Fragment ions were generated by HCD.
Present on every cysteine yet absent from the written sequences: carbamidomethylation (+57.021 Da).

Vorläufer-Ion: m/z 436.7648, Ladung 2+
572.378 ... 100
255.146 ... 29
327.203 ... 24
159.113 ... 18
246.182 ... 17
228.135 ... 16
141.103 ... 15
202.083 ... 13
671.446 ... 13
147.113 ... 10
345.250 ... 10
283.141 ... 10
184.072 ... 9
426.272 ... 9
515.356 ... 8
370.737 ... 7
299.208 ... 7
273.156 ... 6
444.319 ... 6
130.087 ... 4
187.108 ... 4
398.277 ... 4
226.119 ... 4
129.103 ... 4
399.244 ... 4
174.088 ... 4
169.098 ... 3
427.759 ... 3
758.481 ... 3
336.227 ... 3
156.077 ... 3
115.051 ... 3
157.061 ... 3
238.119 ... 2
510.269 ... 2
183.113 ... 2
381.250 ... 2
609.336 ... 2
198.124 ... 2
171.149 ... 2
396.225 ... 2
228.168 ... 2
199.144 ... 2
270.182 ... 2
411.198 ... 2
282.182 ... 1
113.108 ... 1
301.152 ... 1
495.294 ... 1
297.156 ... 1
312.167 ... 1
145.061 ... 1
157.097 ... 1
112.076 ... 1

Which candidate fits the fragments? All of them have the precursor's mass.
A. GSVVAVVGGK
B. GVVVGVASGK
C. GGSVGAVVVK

C, GGSVGAVVVK.

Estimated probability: 99%
Matched peaks: 572.378 is y(6); 327.203 is internal VGAV; 159.113 is internal SV-28; 246.182 is y(2); 228.135 is internal VGA; 202.083 is b(3); 671.446 is y(7); 147.113 is y(1); 345.250 is y(3); 283.141 is b(4)-18; 184.072 is b(3)-18; 515.356 is y(5); 370.737 is y(8)-18^2; 273.156 is a(4); 444.319 is y(4); 130.087 is y(1)-17; 187.108 is internal SV; 129.103 is y(1)-18; 399.244 is y(9)-18^2; 174.088 is a(3); 169.098 is internal SV-18; 427.759 is p-18^2; 758.481 is y(8); 336.227 is y(7)^2; 115.051 is b(2); 510.269 is b(7)-18; 609.336 is b(8)-18; 171.149 is internal VV-28; 199.144 is internal VV; 270.182 is internal AVV; 411.198 is b(6)-18; 301.152 is b(4); 145.061 is internal GS; 157.097 is internal VG